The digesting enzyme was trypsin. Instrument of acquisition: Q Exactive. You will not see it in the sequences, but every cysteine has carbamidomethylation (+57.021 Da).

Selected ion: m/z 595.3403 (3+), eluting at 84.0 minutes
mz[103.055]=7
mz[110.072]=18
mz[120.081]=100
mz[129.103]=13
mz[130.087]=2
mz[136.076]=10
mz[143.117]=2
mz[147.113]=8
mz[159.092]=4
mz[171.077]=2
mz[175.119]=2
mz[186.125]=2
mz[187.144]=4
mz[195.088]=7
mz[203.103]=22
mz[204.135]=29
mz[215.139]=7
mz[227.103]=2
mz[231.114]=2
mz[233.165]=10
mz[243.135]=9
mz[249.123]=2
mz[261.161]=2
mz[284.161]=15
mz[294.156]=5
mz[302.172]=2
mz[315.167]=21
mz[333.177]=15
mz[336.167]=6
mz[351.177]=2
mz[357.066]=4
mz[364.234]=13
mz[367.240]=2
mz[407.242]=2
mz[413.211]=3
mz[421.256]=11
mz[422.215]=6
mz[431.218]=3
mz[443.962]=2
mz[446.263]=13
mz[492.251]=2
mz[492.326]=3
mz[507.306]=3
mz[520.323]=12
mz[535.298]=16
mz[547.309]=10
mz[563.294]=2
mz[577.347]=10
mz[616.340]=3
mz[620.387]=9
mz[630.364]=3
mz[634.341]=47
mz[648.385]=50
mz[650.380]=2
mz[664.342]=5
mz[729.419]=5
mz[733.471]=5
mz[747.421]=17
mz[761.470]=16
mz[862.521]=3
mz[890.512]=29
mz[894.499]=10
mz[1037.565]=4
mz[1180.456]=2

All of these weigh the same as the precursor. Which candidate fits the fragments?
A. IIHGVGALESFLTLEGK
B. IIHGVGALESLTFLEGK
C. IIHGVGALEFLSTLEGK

Candidate C: IIHGVGALEFLSTLEGK. The matched b and y ions number 13 for A, 12 for B and 15 for C.

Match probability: 99%
Ion assignments:
mz,ion
147.113,y1
204.135,y2
333.177,y3
446.263,y4
547.309,y5
634.341,y6
747.421,y7
894.499,y8
364.234,b3
421.256,b4
520.323,b5
577.347,b6
648.385,b7
761.470,b8
890.512,b9
129.103,y1-H2O
130.087,y1-NH3
186.125,y2-H2O
315.167,y3-H2O
729.419,y7-H2O
620.387,a7
733.471,a8
862.521,a9
187.144,int TL-CO
195.088,int HG
215.139,int TL
233.165,int FL-CO
243.135,int LE
261.161,int FL
284.161,int LST-H2O
294.156,int HGV
302.172,int LST
351.177,int HGVG
407.242,int IHGV
110.072,imm(H)
120.081,imm(F)